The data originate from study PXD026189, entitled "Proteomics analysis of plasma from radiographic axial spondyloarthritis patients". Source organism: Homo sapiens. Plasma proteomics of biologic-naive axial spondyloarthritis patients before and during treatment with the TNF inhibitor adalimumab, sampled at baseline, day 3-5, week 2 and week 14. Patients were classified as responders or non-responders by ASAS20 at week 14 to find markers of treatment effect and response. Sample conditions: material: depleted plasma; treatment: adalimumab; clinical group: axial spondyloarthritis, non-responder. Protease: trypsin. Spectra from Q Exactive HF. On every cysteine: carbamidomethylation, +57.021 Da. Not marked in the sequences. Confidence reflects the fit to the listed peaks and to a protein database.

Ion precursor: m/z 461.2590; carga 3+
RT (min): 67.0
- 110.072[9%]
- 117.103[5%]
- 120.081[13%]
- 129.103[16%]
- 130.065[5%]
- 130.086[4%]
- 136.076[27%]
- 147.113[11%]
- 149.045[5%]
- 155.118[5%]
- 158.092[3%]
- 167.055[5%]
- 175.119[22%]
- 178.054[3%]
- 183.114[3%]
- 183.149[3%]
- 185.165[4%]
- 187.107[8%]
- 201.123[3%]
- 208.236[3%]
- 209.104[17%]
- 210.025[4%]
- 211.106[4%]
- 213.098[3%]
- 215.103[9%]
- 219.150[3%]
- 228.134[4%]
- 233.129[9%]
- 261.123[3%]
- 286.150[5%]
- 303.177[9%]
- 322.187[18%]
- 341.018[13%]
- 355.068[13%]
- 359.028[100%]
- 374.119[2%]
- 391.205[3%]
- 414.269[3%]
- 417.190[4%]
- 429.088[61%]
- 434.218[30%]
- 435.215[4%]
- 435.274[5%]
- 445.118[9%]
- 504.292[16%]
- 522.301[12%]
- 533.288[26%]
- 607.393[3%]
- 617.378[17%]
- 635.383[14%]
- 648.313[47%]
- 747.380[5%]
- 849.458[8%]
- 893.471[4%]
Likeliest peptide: AHLLSLVDVMQR, probability 99%
Chemical formula: C60H104N18O17S
Monoisotopic mass: 1380.7548 Da
Explained intensity: 44%
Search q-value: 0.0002
Species: Homo sapiens
Residues the ladder does not order: A1-H2
Fragment annotation:
648.313: y5+
434.218: y3+
533.288: y4+
175.119: y1+
322.187: b3+
617.378: b6-H2O+
209.104: b2+
504.292: b5-H2O+
635.383: b6+
522.301: b5+
303.177: y2+
110.072: H immonium
215.103: internal VD
187.107: internal VD-CO
286.150: y2-NH3+
435.274: b4+
747.380: y6+
417.190: y3-NH3+
201.123: internal LS
158.092: y1-NH3+
607.393: a6+
183.114: internal LS-H2O